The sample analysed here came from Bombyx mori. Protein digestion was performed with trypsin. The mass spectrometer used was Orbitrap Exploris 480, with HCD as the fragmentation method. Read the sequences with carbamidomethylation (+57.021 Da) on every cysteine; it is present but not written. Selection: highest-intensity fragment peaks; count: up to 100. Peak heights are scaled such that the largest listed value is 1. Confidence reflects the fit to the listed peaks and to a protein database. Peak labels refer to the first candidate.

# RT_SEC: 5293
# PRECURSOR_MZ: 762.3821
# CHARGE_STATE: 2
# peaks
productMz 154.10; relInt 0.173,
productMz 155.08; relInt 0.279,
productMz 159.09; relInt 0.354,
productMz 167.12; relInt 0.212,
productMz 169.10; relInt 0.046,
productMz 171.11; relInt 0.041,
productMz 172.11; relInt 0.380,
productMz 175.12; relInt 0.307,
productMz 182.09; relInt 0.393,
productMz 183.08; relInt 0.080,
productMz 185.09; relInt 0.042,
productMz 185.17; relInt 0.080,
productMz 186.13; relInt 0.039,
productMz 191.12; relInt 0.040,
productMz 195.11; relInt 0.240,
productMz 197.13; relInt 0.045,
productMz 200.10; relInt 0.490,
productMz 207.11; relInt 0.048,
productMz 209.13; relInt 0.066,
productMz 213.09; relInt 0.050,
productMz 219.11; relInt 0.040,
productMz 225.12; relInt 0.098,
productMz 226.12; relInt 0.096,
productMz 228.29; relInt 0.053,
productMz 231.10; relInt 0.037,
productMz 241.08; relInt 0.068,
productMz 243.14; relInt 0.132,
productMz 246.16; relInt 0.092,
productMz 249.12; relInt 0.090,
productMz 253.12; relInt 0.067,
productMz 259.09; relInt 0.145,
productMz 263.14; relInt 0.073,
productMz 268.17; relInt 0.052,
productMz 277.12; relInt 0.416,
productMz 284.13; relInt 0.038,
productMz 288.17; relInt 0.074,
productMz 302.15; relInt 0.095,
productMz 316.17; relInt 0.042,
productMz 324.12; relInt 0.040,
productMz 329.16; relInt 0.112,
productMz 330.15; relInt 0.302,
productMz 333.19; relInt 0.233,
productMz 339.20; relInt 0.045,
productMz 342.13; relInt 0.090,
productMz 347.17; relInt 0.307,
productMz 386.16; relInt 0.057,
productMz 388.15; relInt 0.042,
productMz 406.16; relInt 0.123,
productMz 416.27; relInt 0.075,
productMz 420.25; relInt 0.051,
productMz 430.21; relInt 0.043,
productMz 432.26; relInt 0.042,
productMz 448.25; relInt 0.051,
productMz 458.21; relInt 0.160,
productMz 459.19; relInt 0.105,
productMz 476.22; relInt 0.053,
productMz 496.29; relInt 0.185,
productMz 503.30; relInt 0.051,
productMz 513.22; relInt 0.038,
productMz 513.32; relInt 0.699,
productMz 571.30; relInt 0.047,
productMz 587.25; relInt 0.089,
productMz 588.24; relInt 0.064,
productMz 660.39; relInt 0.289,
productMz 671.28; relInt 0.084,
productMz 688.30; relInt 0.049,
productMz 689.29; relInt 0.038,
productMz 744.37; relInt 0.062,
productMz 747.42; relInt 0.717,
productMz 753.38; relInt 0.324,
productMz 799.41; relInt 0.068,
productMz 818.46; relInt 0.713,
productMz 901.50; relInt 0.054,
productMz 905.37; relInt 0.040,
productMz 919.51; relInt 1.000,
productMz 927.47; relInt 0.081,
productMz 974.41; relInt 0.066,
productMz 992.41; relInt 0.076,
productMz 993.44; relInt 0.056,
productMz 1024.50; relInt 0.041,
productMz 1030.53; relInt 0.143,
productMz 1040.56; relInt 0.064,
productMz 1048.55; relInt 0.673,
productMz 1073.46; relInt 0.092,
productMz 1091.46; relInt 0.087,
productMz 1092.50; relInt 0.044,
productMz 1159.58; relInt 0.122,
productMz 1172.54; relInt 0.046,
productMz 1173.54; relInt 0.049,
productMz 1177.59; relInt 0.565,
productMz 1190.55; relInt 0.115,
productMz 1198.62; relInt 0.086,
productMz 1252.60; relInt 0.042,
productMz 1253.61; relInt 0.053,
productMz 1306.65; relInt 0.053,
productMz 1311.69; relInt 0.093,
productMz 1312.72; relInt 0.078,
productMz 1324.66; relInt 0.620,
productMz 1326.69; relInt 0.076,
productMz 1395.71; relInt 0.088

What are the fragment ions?
* 175.12 = y(1)+
* 246.16 = y(2)+
* 416.27 = y(4)+
* 513.32 = y(5)+
* 660.39 = y(6)+
* 747.42 = y(7)+
* 818.46 = y(8)+
* 919.51 = y(9)+
* 1048.55 = y(10)+
* 1177.59 = y(11)+
* 1324.66 = y(12)+
* 1395.71 = y(13)+
* 200.10 = b(2)+
* 347.17 = b(3)+
* 476.22 = b(4)+
* 496.29 = y(5)-NH3+
* 901.50 = y(9)-H2O+
* 1030.53 = y(10)-H2O+
* 1159.58 = y(11)-H2O+
* 1306.65 = y(12)-H2O+
* 182.09 = b(2)-H2O+
* 183.08 = b(2)-NH3+
* 329.16 = b(3)-H2O+
* 330.15 = b(3)-NH3+
* 458.21 = b(4)-H2O+
* 459.19 = b(4)-NH3+
* 587.25 = b(5)-H2O+
* 688.30 = b(6)-H2O+
* 993.44 = b(9)-H2O+
* 172.11 = a(2)+
* 753.38 = precursor-H2O++
* 155.08 = PG internal
* 171.11 = GL internal
* 191.12 = AF-CO internal
* 213.09 = ET-H2O internal
* 219.11 = AF internal
* 231.10 = ET internal
* 241.08 = EE-H2O internal
* 249.12 = FE-CO internal
* 259.09 = EE internal
* 268.17 = PGL internal
* 277.12 = FE internal
* 302.15 = FPG internal
* 339.20 = PGLA internal
* 388.15 = FEE-H2O internal
* 406.16 = FEE internal

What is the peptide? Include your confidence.
QAFEETASFPGLAR
Conf.: confident, 99%

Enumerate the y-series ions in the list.
y1, y2, y4, y5, y6, y7, y8, y9, y10, y11, y12 and y13.

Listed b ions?
b2, b3 and b4.